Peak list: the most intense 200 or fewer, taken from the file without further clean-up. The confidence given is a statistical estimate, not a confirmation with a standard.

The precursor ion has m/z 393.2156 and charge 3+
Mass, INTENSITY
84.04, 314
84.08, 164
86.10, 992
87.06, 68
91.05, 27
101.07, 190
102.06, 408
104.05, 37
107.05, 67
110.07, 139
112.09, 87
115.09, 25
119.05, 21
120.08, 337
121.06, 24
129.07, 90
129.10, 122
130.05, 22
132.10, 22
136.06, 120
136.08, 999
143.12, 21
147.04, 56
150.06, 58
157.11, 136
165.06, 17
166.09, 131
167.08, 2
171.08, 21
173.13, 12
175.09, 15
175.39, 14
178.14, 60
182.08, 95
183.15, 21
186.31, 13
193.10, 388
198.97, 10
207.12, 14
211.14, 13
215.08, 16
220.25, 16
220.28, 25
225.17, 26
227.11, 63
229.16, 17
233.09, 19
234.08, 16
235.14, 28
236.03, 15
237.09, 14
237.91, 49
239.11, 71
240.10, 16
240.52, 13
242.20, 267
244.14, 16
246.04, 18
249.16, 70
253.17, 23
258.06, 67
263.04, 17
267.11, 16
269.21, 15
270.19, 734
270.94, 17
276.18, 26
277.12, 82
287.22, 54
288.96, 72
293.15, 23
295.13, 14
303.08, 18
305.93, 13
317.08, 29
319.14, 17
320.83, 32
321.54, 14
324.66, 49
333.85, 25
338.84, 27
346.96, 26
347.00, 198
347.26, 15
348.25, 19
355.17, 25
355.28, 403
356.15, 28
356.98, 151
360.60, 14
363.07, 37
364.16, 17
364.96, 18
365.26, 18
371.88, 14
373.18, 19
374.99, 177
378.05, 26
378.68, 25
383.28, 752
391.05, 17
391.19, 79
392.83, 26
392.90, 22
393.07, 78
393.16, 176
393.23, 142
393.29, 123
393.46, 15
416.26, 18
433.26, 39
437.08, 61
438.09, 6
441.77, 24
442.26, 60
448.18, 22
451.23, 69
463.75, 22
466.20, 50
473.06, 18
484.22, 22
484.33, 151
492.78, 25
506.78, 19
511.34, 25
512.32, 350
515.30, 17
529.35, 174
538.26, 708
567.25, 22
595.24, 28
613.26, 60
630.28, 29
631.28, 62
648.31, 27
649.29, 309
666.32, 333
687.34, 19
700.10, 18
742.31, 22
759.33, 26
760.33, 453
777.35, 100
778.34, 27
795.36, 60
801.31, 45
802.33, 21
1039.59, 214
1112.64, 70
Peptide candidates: {"RLIEQSREF": "confident, 99%"}
Molecular formula: C51H84N16O16; Theoretical neutral mass: 1176.6251 Da; Matched intensity: 49%; Backbone bonds with an ion: 7 of 8; Protein's organism: Homo sapiens; Order not fixed by the main ion series: R1-L2
Interpreted peaks: [(166.09, "y1"), (295.13, "y2"), (451.23, "y3"), (538.26, "y4"), (666.32, "y5"), (795.36, "y6"), (270.19, "b2"), (383.28, "b3"), (512.32, "b4"), (442.26, "b7^2"), (506.78, "b8^2"), (277.12, "y2-H2O"), (648.31, "y5-H2O"), (649.29, "y5-NH3"), (324.66, "y5-H2O^2"), (777.35, "y6-H2O"), (778.34, "y6-NH3"), (253.17, "b2-NH3"), (365.26, "b3-H2O"), (433.26, "b7-H2O^2"), (242.20, "a2"), (355.28, "a3"), (484.33, "a4"), (244.14, "SR internal"), (355.17, "SRE-H2O internal"), (373.18, "SRE internal"), (86.10, "L/I immonium"), (101.07, "Q immonium"), (102.06, "E immonium"), (112.09, "R-NH3 immonium"), (120.08, "F immonium")]

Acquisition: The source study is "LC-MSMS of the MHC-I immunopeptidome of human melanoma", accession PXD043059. organism=Homo sapiens. The sample: extract: MHC class I immunoprecipitated peptides. No enzymatic digestion preceded the measurement of these peptides. Instrument | orbitrap.